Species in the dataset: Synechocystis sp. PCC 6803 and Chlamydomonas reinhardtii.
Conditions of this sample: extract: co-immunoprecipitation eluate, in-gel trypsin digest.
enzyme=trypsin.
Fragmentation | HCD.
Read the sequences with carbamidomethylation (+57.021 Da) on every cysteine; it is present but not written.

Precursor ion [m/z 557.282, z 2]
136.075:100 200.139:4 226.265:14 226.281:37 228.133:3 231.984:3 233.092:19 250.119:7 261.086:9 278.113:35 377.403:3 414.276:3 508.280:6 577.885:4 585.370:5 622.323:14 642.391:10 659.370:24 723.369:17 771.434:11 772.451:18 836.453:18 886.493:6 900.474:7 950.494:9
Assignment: YNLTNTM(ox)IK
Reliability: 99%
Close rivals: none close
PTMs: oxidation on M7
Molecular formula: C48H80N12O16S
Monoisotopic mass: 1112.5536 Da
Order not shown by the fragments: T6-K9
Peak identities: 136.075 is imm Y, 200.139 is int(NL-CO), 228.133 is int(NL), 250.119 is a2, 261.086 is b2-NH3, 278.113 is b2, 508.280 is y4, 622.323 is y5, 659.370 is y6-CH4SO, 723.369 is y6, 772.451 is y7-CH4SO, 836.453 is y7, 886.493 is y8-CH4SO, 950.494 is y8